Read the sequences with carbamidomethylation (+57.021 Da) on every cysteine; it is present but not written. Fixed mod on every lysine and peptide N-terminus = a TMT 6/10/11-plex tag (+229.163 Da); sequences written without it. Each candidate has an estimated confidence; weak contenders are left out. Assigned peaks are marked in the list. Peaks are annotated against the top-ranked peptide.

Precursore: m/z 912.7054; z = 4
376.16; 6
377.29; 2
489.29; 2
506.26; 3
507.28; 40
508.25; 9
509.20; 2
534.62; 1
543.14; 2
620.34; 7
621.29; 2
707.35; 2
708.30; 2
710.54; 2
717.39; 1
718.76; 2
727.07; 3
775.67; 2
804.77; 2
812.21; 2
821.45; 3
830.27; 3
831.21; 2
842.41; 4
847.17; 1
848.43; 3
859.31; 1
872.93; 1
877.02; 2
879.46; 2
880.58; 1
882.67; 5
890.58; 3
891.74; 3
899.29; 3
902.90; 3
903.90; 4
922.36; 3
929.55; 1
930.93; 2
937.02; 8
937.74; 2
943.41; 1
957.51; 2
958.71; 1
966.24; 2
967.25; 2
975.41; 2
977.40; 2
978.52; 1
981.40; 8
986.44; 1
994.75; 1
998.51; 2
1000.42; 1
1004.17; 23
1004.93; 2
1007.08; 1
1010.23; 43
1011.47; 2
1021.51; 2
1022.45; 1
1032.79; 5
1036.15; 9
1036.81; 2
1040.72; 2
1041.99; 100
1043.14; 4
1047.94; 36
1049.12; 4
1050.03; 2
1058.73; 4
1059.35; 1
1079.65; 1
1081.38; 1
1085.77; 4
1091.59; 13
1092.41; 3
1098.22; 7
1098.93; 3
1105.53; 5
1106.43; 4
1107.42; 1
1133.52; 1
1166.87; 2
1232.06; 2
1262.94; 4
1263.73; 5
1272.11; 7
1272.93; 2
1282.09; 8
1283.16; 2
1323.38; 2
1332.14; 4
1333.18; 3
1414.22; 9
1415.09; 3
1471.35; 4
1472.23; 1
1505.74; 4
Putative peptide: no reliable match

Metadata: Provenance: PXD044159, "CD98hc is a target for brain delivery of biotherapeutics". Sample from Homo sapiens. Cleavage enzyme: trypsin. Fragment spectra were generated by CID and measured on Orbitrap Fusion. Fragment tolerance: 0.5 m/z.